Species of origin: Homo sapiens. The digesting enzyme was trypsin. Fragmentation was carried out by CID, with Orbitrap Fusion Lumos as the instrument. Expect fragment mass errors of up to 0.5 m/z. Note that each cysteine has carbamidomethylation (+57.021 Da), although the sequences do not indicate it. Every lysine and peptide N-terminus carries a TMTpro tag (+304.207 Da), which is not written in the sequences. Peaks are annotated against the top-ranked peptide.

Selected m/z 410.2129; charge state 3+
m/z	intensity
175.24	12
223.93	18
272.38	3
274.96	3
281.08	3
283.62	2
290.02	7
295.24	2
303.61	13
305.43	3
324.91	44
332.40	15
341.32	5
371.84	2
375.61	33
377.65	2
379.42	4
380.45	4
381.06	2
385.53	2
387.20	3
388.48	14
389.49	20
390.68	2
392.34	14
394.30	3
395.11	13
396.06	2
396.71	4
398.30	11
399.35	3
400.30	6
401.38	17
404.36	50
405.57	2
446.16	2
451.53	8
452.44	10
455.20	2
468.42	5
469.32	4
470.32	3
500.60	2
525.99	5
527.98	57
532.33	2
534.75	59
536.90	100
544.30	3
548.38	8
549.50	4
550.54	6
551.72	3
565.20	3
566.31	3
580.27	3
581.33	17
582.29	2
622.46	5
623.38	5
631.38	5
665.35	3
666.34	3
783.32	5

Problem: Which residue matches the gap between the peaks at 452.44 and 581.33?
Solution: Observed 128.89, residue mass 129.04, matched to glutamate (E).

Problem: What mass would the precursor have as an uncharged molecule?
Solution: The neutral mass is 1227.617 Da, from (m/z − 1.00728) × 3.

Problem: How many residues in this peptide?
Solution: Residue count: 7.

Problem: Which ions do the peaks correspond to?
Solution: 175.24: y1 +R, 446.16: y3 +RD, 223.93: y3 2+, 324.91: y5 2+ +SD, 389.49: y6 2+ +E, 452.44: b1 +F, 581.33: b2 +E, 783.32: b4 +SD, 392.34: b4 2+, 527.98: b6 2+ +RD, 404.36: prec-H2O 3+, 582.29: b2 isotope

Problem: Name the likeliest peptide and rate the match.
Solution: FESDRDR - 99%

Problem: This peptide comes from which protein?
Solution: Msx2-interacting protein (SPEN, Q96T58), residues 709 to 715.

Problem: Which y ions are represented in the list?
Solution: y1, y3, y5 and y6.

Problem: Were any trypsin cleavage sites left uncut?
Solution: 1; cleavage was missed after R5.

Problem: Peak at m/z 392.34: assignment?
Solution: At m/z 392.34: b4 2+, corresponding to the first 4 residues (FESD), charge 2+.